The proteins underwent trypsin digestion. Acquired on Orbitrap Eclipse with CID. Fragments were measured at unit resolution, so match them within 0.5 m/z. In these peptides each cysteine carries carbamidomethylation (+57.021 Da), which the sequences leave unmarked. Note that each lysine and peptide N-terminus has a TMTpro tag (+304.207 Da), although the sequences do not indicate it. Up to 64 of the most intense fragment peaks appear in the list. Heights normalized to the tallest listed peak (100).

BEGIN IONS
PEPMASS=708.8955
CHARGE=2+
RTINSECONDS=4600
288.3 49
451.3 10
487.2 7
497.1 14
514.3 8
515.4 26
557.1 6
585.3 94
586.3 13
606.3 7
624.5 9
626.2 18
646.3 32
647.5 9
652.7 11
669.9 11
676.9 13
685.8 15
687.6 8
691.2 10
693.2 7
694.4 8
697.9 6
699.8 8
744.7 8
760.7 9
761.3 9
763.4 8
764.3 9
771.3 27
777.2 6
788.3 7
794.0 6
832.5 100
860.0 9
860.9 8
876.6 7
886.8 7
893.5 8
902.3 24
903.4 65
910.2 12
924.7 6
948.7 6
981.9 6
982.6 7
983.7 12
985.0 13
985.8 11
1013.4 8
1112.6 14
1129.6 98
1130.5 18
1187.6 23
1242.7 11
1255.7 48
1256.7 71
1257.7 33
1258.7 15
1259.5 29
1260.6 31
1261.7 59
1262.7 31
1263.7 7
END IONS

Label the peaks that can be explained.
288.3 [y2], 487.2 [a2], 514.3 [y4], 515.4 [b2], 585.3 [y5], 586.3 [y5 isotope], 646.3 [b3], 647.5 [b3 isotope], 699.8 [precursor-H2O^2+], 771.3 [y7], 832.5 [b5], 902.3 [y8], 903.4 [b6], 982.6 [b7-H2O], 1129.6 [b8], 1130.5 [b8 isotope], 1242.7 [b9]

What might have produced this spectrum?
PLMGEAPELR (confidence 0.99)

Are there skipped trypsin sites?
Zero.

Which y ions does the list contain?
y2, y4, y5, y7 and y8.

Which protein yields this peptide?
Sarcosine dehydrogenase, mitochondrial (Sardh, Q99LB7), residues 393 to 402.